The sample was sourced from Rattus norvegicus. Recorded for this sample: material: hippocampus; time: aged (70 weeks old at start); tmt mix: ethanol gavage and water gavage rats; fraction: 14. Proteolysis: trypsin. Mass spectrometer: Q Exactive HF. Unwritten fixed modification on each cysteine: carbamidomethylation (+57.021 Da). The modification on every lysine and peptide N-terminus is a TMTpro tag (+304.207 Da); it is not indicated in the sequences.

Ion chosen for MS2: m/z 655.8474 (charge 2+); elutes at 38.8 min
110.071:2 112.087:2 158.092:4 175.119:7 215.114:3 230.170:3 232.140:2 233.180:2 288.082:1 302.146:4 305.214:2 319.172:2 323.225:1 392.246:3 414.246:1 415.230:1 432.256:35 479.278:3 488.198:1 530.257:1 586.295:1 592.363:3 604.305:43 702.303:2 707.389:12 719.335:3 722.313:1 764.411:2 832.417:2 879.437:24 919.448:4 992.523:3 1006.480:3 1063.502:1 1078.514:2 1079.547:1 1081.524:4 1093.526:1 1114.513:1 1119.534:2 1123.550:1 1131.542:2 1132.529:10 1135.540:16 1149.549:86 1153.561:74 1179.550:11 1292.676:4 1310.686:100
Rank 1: SSLDGDLSGR, high, 99%
Molecular formula: C47[13C]7H92N14[15N]2O21
Calculated monoisotopic mass: 1309.6798 Da
Mass error: +0.3 ppm
Matched intensity: 54%
Species: Rattus norvegicus
Peptide ends: one end was not made by the enzyme
Residues whose order the peaks leave open: none
Peak annotations: immonium R-NH3 112.087, y1-NH3 158.092, y1 175.119, y2-NH3 215.114, y2 232.140, int(DGD) 288.082, y3-NH3 302.146, cleaved tag 305.214, y3 319.172, b1 392.246, y4-H2O 414.246, y4-NH3 415.230, y4 432.256, b2 479.278, y5-NH3 530.257, y6-H2O 586.295, b3 592.363, y6 604.305, y7-NH3 702.303, b4 707.389, y7 719.335, b5 764.411, y8 832.417, b6 879.437, y9 919.448, b7 992.523, b8 1079.547, prec 1310.686